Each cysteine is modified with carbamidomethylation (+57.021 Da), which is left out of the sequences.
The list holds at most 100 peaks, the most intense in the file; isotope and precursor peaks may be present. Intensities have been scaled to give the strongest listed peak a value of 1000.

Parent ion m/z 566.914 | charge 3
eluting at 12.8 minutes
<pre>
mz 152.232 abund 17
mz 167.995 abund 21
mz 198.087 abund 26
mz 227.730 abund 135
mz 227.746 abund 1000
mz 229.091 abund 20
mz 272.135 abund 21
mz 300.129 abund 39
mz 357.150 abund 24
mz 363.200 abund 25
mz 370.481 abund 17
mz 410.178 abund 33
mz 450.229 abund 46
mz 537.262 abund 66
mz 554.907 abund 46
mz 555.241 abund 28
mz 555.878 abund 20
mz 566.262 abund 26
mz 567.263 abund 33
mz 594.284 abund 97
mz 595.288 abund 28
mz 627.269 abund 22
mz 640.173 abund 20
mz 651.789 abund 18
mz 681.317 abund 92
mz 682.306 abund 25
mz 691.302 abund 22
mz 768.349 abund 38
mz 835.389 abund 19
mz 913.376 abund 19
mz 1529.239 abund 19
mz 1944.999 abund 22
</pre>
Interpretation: GGGGAGAGTGGSGSSSGSSTSR
Confidence: 0.90
Modifications: none
Chemical formula: C61H103N25O32
Calculated monoisotopic mass: 1697.7201 Da
Explained intensity: 28%
Backbone bonds with an ion: 9 of 21
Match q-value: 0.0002
Precursor neutral mass: 1697.720 Da
Residues the ladder does not order: A7-S14, T20-R22
Peaks accounted for: b4 = 229.09, a5 = 272.14, b5 = 300.13, b6 = 357.15, y3 = 363.20, b7-H2O = 410.18, y4 = 450.23, y5 = 537.26, y6 = 594.28, y6+i = 595.29, y15-H2O^2 = 627.27, y7 = 681.32, y17-H2O^2 = 691.30, y8 = 768.35, b14-H2O = 913.38

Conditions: The digestion used trypsin. Fragmented using HCD.